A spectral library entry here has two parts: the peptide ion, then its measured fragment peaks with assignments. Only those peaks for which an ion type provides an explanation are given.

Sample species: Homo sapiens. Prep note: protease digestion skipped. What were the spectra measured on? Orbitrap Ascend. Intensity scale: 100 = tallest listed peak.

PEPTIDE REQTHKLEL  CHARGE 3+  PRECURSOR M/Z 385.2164
110.071,29 "Imm-H";
132.102,32 "y(1)+";
243.134,13 "y(2)-H2O+";
269.125,5 "b(2)-NH3+";
286.151,34 "b(2)+";
326.663,10 "b(5)++";
379.210,7 "parent-H2O+++";
414.209,16 "b(3)+";
487.264,12 "a(4)+";
497.246,5 "b(4)-H2O+";
502.324,8 "y(4)+";
515.258,13 "b(4)+";
624.321,42 "a(5)+";
652.317,39 "b(5)+";
780.414,100 "b(6)+";
875.486,70 "b(7)-H2O+";
893.496,63 "b(7)+";
1153.634,46 "parent+"
Chance of being right: 99%